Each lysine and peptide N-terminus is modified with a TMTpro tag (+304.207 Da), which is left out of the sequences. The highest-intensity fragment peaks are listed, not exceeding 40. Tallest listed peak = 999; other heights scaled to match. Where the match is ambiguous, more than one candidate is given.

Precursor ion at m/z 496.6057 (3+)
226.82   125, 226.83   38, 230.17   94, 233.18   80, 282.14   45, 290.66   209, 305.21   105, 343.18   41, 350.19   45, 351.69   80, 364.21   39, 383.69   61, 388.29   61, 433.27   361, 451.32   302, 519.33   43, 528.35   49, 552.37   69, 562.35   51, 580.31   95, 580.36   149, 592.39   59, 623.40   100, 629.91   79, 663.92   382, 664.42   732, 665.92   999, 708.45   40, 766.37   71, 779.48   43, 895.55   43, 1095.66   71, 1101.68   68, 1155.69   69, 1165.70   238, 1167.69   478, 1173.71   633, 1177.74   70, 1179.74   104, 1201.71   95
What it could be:
1. QM(+15.99)ADAAEK (confidence 99%)
Modified residues: oxidation on M2 | Molecular formula: C50[13C]14H108N12[15N]4O21S | Matched intensity: 17% | Backbone bonds with an ion: 5 of 7 | From protein: Putative hydrolase (Bd0978, Q6MP85) | Position in protein: 146-153 | Taxon: Bdellovibrio bacteriovorus | Order not shown by the fragments: A3-D4
Matched peaks: tag ion = 305.21, b1 = 433.27, y1 = 451.32, y2-H2O = 562.35, b2 = 580.31, y2 = 580.36, b4 = 766.37

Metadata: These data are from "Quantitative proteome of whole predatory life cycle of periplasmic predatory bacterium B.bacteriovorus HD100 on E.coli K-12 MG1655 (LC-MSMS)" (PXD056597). The biological material was derived from Bdellovibrio bacteriovorus HD100. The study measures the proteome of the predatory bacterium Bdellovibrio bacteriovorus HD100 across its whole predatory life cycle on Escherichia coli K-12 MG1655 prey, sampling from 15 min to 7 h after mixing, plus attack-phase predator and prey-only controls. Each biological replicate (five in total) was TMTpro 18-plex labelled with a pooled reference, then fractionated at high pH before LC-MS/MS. Conditions of this sample: strain: HD100 and K-12 MG1655; material: cell pellet; genotype: wild type; medium: Ca/HEPES buffer. Proteolysis: trypsin. Acquisition was done on Orbitrap Fusion Lumos.